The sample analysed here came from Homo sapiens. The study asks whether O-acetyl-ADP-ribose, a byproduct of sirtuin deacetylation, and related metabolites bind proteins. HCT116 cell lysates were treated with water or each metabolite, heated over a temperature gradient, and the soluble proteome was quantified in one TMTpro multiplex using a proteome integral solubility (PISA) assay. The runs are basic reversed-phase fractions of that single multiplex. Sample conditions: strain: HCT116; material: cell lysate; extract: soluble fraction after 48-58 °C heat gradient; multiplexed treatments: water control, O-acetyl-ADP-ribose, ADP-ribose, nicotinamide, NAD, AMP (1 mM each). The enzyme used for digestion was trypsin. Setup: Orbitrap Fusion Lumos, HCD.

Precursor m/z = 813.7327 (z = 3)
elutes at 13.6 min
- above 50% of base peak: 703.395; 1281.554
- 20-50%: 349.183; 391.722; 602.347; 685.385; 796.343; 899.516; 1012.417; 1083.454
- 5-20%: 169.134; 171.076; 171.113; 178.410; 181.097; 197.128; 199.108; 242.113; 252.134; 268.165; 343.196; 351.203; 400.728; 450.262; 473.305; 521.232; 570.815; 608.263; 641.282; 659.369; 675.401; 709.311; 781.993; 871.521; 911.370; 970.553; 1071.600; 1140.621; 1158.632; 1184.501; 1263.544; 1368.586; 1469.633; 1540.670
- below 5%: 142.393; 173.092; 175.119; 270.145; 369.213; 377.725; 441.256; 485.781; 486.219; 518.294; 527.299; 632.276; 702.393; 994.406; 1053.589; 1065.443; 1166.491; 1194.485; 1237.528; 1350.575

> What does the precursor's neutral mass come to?
The calculation (m/z − 1.00728) × 3 returns 2438.176 Da.

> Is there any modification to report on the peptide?
Yes. Present: a TMTpro tag on the N-terminus.

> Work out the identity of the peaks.
y1 +R (175.119) | y3 +SS (349.183) | y5 +GD (521.232) | y6 +S (608.263) | y7 +T (709.311) | y8 +S (796.343) | y9 +D (911.370) | y10 +T (1012.417) | y11 +A (1083.454) | y12 +T (1184.501) | y13 +P (1281.554) | y13++ (641.282) | y14 +S (1368.586) | y15 +T (1469.633) | y16 +A (1540.670) | b2 +(+304.21)-PA (473.305) | b3 +E (602.347) | b4 +T (703.395) | b6 +PV (899.516) | b7 +A (970.553) | b8 +T (1071.600) | b9 +S (1158.632) | y10-H2O (994.406) | y11-H2O (1065.443) | y12-H2O (1166.491) | y13-H2O (1263.544) | y13-H2O++ (632.276) | y14-H2O (1350.575) | b4-H2O (685.385) | b8-H2O (1053.589) | b9-H2O (1140.621) | a4 (675.401) | a6 (871.521) | internal PV-CO (169.134) | internal VA (171.113) | internal AT (173.092) | internal TP-H2O (181.097) | internal PV (197.128) | internal TP (199.108) | internal PTA-H2O (252.134) | internal PVA (268.165) | internal PTA (270.145) | internal TPVA (369.213) | internal PTATD (486.219)

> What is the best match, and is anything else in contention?
1) (+304.21)-PAETPVATSPTATDSTSGDSSR, 99%

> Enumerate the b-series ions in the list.
b2, b3, b4, b6, b7, b8 and b9.

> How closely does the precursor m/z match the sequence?
Theory gives m/z 813.7317; the error is then +1.2 ppm.

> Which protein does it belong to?
UV excision repair protein RAD23 homolog B (RAD23B, P54727), residues 152 to 173.